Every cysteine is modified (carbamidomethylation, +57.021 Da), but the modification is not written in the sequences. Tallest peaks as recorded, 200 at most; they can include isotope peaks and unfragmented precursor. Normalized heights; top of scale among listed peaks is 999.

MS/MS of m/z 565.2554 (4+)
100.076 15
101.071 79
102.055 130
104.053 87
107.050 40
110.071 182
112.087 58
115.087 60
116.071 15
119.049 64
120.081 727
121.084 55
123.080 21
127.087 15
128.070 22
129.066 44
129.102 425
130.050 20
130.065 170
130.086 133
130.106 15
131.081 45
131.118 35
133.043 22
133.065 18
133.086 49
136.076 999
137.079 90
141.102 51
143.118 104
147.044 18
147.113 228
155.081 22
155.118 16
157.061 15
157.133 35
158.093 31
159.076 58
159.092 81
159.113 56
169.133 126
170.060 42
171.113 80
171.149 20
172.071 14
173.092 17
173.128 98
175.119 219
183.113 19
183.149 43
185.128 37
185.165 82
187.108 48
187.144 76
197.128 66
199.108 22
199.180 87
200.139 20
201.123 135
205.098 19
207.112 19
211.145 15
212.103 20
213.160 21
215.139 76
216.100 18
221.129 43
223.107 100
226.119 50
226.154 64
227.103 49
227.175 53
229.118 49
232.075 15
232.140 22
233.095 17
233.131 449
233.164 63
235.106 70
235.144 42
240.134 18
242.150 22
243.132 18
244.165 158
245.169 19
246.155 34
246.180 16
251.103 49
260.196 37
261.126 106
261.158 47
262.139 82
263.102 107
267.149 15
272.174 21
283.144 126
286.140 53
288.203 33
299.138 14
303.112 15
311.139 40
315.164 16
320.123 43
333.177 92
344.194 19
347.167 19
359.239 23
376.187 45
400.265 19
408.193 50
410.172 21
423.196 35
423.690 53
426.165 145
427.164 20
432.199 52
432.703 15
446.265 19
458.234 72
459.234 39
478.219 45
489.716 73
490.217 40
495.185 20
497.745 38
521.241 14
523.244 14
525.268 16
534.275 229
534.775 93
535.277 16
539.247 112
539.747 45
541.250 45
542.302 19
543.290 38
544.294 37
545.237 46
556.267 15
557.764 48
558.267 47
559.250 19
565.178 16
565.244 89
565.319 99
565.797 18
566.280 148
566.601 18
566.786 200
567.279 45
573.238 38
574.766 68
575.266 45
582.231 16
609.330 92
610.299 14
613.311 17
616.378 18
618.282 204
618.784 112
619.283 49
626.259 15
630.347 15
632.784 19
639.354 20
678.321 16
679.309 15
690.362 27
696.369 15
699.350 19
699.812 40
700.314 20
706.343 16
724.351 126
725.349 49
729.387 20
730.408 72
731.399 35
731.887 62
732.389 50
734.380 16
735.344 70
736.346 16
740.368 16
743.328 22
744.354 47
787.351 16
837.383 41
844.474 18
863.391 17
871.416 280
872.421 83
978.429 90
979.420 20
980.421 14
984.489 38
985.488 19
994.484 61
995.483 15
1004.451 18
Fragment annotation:
147.113 → y1 +K
244.165 → y2 +P
541.250 → y4 +CH
678.321 → y5 +H
863.391 → y7 +QG
432.199 → y7++
978.429 → y8 +N(+0.98)
489.716 → y8++
539.247 → y9++ +V
574.766 → y10++ +A
618.282 → y11++ +S
699.812 → y12++ +Y
743.328 → y13++ +S
311.139 → b2 +YF
426.165 → b3 +D
573.238 → b4 +F
129.102 → y1-H2O
130.086 → y1-NH3
226.154 → y2-H2O
523.244 → y4-H2O
423.690 → y7-NH3++
283.144 → a2
545.237 → a4
286.140 → internal AVN(+0.98)
376.187 → internal DFL
410.172 → internal FDF
101.071 → imm(Q)
110.071 → imm(H)
120.081 → imm(F)
133.043 → imm(C(cam))
136.076 → imm(Y)
121.084 → imm(F) 13C
137.079 → imm(Y) 13C
245.169 → y2 13C
427.164 → b3 13C
432.703 → y7++ 13C
490.217 → y8++ 13C
539.747 → y9++ 13C
575.266 → y10++ 13C
618.784 → y11++ 13C
619.283 → y11++ 13C2
700.314 → y12++ 13C
Sequence: YFDFLSSYSAVN(+0.98)QGHCHPK - probable; or YFDFLSSYSAVNQ(+0.98)GHCHPK - unlikely
The site of the modification is ambiguous.
Modifications: deamidation on N12; Chemical formula: C102H140N26O31S; Calculated monoisotopic mass: 2256.9899 Da; Precursor mass error: +1.2 ppm; Explained intensity: 38%; Bond coverage: 14 of 18; From protein: Ornithine aminotransferase, mitochondrial (OAT, P04181); Organism: Homo sapiens; Order not shown by the fragments: Y1-F2, L5-S6, Q13-G14, C16-H17

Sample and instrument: The origin of the sample is Homo sapiens. Experimental condition: strain: primary erythroid progenitor (CFU-E) cells; material: whole cell lysate; clinical group: healthy donor; treatment: unstimulated, growth factor deprived; method: label-free LC-MS/MS, Q Exactive. The digesting enzyme was trypsin. The spectra were recorded with HCD fragmentation.